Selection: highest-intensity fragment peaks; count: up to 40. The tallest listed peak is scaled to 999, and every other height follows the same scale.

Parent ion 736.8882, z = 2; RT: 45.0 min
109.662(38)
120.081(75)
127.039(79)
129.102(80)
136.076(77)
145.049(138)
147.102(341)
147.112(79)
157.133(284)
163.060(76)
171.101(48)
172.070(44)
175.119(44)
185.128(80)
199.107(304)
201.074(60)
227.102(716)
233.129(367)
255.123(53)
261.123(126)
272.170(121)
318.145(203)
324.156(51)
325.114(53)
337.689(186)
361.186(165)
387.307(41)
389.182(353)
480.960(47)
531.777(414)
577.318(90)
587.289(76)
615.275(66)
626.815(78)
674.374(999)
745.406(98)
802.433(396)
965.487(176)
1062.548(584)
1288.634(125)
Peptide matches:
* AIPEPYGAPPAHPR, 99%
Formula: C68H101N19O18
Precursor error: +3.2 ppm
Cleavages seen: 9 of 13
Fragment annotation:
mz,ion
136.076,Y immonium
157.133,a2
175.119,y1
185.128,b2
199.107,internal PE-CO
227.102,internal PE
233.129,internal PY-CO
261.123,internal PY
272.170,y2
318.145,internal PYG
324.156,internal PEP
389.182,internal PYGA
531.777,y10^2+
577.318,y5
587.289,y11-H2O^2+
615.275,internal PEPYGA
674.374,y6
745.406,y7
802.433,y8
965.487,y9
1062.548,y10
1288.634,y12

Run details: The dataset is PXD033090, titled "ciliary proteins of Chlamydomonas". The specimen is from Chlamydomonas reinhardtii. Conditions of this sample: strain: 21gr (CC-1690, mt+); genotype: wild type; material: cilia. enzyme=trypsin. How were the spectra acquired? On Q Exactive HF, using HCD.